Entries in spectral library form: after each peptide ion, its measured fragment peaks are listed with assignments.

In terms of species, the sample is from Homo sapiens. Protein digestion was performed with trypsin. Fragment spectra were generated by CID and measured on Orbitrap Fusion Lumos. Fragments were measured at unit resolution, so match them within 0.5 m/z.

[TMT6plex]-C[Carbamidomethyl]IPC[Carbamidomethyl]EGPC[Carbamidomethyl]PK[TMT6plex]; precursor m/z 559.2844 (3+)
258.1 68
365.7 533 y4^2+
376.3 175 y1
377.4 56 y1 isotope
394.3 342 y5^2+
444.3 79
445.4 67
454.3 97
458.8 95 y6^2+
463.3 132
464.4 66
473.4 999 y2
474.4 78 y2 isotope
503.3 298 b2
522.0 94
523.2 106
527.3 71
529.5 190
530.9 257
538.1 127
541.3 124
542.5 62
543.4 147
544.6 69
547.6 114
550.5 313
553.4 90 p-H2O^3+
578.3 58 y8-H2O^2+
587.4 103 y8^2+
593.4 104 b8-H2O^2+
602.4 243 b8^2+
626.3 63
627.3 124
664.3 100
701.3 89
730.4 108 y4
742.4 65 b4-H2O
760.4 138 b4
889.5 282 b5
946.5 345 b6
Match probability: 99%